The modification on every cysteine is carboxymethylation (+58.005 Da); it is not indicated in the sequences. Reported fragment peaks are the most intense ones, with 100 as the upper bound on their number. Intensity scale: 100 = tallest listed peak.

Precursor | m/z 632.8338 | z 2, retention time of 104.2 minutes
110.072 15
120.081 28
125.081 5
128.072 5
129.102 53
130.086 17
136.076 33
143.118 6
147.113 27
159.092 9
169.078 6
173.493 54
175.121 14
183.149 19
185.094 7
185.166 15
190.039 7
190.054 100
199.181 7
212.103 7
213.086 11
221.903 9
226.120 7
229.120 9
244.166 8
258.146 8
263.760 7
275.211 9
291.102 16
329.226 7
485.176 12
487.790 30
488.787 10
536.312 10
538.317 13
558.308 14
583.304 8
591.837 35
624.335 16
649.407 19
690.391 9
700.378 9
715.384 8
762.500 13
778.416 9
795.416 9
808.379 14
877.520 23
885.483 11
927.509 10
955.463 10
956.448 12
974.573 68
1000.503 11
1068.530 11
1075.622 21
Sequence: [+42.0106]-M[+15.9949]TPDLLNFKK (confidence 99%)
Chemical formula: C57H93N13O17S | Error: -0.2 ppm | Intensity explained: 52% | Bonds covered: 7 of 9 | Observed mass: 1263.653 Da | Order not shown by the fragments: L6-F8
Ion assignments: immonium F at 120.081, y1-H2O at 129.102, y1-NH3 at 130.086, y1 at 147.113, PD-CO internal at 185.094, b1 at 190.054, PD internal at 213.086, DL internal at 229.120, y2 at 275.211, b2 at 291.102, b4-H2O at 485.176, y8^2+ at 487.790, y9^2+ at 538.317, prec-NH3^2+ at 624.335, y5 at 649.407, y6 at 762.500, y7 at 877.520, y8 at 974.573, y9 at 1075.622

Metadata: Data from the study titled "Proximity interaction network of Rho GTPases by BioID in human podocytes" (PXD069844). The sample was obtained from Homo sapiens. Experimental condition: material: immortalized podocytes, streptavidin pulldown; treatment: BioID bait Rac1; genotype: wild type. Proteolysis was carried out with trypsin. Instrument for these spectra: Orbitrap Fusion.